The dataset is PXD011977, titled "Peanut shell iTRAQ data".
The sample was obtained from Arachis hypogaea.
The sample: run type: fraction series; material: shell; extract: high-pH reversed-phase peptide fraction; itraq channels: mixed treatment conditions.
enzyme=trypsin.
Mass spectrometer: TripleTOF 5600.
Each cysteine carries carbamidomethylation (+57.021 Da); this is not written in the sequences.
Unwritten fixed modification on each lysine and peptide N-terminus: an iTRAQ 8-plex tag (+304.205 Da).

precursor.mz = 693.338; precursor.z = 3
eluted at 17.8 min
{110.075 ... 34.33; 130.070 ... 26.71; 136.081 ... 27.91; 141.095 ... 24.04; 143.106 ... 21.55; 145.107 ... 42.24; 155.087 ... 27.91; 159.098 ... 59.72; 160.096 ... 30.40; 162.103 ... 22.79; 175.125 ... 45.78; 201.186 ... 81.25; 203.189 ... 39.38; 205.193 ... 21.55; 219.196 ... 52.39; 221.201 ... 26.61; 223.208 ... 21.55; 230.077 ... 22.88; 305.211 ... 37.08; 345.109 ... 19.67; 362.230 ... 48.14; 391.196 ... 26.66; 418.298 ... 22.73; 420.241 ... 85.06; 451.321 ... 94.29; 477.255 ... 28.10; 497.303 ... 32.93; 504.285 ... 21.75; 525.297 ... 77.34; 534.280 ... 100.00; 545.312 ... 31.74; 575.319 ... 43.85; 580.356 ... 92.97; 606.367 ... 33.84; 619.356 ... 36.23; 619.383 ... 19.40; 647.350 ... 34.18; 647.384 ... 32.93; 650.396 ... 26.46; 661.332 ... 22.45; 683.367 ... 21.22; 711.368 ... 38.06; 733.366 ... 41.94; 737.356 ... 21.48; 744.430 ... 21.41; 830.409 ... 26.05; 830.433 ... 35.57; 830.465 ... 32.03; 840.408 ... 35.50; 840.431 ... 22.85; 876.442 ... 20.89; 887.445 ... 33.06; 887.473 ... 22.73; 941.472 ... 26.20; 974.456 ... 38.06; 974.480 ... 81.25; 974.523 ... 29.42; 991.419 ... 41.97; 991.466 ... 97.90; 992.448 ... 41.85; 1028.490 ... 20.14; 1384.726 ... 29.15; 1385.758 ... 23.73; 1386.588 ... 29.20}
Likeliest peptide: DGGLNDDISGPGTALSER, very strong, 99%
Modified residues: only the fixed ones
Molecular formula: C78[13C]7H140N25[15N]O34
Backbone bonds with an ion: 11 of 17
Observed mass: 2076.992 Da
Order not shown by the fragments: L4-D6, P11-T13, S16-R18
Interpreted peaks:
| m/z | ion |
|---|---|
| 305.21 | intact tag |
| 391.20 | y(3)+ |
| 420.24 | b(1)+ |
| 477.26 | b(2)+ |
| 504.29 | y(4)+ |
| 534.28 | b(3)+ |
| 575.32 | y(5)+ |
| 830.43 | y(8)+ |
| 876.44 | b(6)+ |
| 887.45 | y(9)+ |
| 974.46 | b(7)-NH3+ |
| 974.48 | y(10)+ |
| 991.47 | b(7)+ |